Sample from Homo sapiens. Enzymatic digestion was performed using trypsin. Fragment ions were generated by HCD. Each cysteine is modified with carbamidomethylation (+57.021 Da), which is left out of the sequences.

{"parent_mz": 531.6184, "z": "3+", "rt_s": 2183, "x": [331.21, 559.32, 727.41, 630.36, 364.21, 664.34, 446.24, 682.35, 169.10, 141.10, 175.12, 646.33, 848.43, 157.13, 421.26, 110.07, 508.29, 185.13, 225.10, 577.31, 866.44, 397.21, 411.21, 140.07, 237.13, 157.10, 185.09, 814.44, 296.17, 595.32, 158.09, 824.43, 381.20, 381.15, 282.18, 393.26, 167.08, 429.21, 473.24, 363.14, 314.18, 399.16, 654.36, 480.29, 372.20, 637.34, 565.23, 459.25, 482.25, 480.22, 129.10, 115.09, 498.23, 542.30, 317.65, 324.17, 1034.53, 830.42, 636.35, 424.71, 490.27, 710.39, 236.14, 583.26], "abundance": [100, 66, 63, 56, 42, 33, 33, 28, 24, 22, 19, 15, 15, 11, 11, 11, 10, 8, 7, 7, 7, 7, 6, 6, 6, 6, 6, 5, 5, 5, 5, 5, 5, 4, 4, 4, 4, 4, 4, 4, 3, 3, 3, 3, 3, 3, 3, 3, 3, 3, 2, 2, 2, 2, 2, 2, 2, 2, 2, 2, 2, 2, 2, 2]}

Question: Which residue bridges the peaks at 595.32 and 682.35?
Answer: Spacing 87.03 -> serine (S), residue mass 87.03.

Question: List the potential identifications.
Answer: {"ALVHSSSPSPALN(deam)GVR": "very high, 99%"}

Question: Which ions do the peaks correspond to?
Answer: {"immonium H": 110.07, "int. GV-CO": 129.10, "int. PA-CO": 141.10, "int. GV": 157.10, "a2": 157.13, "y1-NH3": 158.09, "int. SP-H2O": 167.08, "int. PA": 169.10, "y1": 175.12, "int. SP": 185.09, "b2": 185.13, "int. HS": 225.10, "int. VH": 237.13, "int. PAL": 282.18, "y3-NH3": 314.18, "int. VHS": 324.17, "y3": 331.21, "y7^2+": 364.21, "b8-H2O^2+": 381.20, "a4": 393.26, "int. PALN(deam)": 397.21, "int. HSSS": 399.16, "b4": 421.26, "b9-H2O^2+": 424.71, "y4-NH3": 429.21, "y4": 446.24, "b10-H2O^2+": 473.24, "a5": 480.29, "b10^2+": 482.25, "b5-H2O": 490.27, "b5": 508.29, "y5-NH3": 542.30, "y5": 559.32, "b6-H2O": 577.31, "b6": 595.32, "y6": 630.36, "a7": 654.36, "b7-H2O": 664.34, "b7": 682.35, "y7": 727.41, "y8": 814.44, "b9-H2O": 848.43, "b9": 866.44, "b11": 1034.53}